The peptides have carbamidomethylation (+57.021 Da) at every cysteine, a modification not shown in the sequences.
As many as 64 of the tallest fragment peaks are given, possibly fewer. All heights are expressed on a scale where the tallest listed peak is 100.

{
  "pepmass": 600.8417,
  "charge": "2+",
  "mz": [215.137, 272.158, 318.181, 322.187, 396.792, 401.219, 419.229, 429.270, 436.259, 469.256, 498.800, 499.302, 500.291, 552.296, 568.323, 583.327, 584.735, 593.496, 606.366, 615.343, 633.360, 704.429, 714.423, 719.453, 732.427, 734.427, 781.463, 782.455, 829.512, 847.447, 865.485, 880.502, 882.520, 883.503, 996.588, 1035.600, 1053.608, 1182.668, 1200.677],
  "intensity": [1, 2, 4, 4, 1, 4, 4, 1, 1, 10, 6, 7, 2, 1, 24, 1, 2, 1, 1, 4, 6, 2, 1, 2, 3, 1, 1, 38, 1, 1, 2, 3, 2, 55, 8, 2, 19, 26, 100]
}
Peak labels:
322.187	y2
469.256	y3
568.323	y4
782.455	y5
883.503	y6
996.588	y7
498.800	y7²⁺
1053.608	y8
318.181	b3
419.229	b4
633.360	b5
732.427	b6
865.485	y6-H2O
1035.600	y8-H2O
401.219	b4-H2O
714.423	b6-H2O
1200.677	precursor
215.137	int LT
429.270	int LTK[+86.0368]
ID: FGLTK[+86.0368]VFFR (90%)
Calculated mass: 1199.6703 Da | Intensity explained: 82% | Bond coverage: 7 of 8 | Protein match: Unconventional myosin-VI (Myo6, Q64331) | Position in protein: 751-759 | Protein's organism: Mus musculus | Observed mass: 1199.669 Da | Stretches of unproven order: F8-R9

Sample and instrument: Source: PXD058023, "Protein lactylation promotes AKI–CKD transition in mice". Source species: Mus musculus. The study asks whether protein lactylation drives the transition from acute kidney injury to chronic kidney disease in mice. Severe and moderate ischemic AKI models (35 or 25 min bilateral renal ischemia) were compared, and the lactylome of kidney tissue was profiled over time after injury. Sample conditions: material: kidney. Proteins were cut into peptides with trypsin. The instrument used was timsTOF Pro. Where isotope peaks gave a fragment's charge, it was converted to its singly charged m/z.